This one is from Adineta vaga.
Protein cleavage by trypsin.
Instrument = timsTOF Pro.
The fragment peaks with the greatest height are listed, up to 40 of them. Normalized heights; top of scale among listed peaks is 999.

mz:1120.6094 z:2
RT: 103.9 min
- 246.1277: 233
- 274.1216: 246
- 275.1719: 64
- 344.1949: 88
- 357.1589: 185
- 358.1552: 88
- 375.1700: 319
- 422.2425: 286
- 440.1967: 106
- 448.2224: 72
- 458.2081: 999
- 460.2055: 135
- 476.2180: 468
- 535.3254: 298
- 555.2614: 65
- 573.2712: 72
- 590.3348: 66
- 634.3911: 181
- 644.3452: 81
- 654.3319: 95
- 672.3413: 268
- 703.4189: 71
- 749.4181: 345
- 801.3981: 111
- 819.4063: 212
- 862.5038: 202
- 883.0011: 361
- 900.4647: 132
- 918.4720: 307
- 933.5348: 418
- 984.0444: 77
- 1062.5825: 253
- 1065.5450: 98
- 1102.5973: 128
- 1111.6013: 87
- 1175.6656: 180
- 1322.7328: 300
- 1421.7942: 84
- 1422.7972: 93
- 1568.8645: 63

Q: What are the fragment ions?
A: y2 +QK (275.1719); y3 +F (422.2425); y4 +L (535.3254); y5 +V (634.3911); y6 +D (749.4181); y7 +I (862.5038); y8 +A (933.5348); y9 +E (1062.5825); y10 +L (1175.6656); y11 +F (1322.7328); y12 +V (1421.7942); y13 +F (1568.8645); y15++ +PV (883.0011); y17++ +TT (984.0444); b2 +C[+57.0215]I (274.1216); b3 +T (375.1700); b4 +T (476.2180); b5 +P (573.2712); b6 +V (672.3413); b7 +F (819.4063); b8 +V (918.4720); b9 +F (1065.5450); b3-H2O (357.1589); b4-H2O (458.2081); b5-H2O (555.2614); b6-H2O (654.3319); b7-H2O (801.3981); b8-H2O (900.4647); a2 (246.1277); a4 (448.2224); a6 (644.3452); precursor-H2O++ (1111.6013); int(PVF) (344.1949); int(PVFVF) (590.3348); int(PVFVFL) (703.4189); y12 iso1 (1422.7972)

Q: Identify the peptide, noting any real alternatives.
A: C[+57.0215]ITTPVFVFLEAIDVLFQK 0.99

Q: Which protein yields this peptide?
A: RING-type domain-containing protein (IZO911_LOCUS33932, A0A815DKQ8, Adineta steineri), residues 64 to 82; it is shared, with other genes numbering 8.

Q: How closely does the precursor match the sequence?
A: The m/z should be 1120.6054 in theory, so the error is +3.6 ppm.

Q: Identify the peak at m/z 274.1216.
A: m/z 274.1216 corresponds to b2, i.e. the first 2 residues (CI), charge 1+.

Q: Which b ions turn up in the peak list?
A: b2, b3, b4, b5, b6, b7, b8 and b9.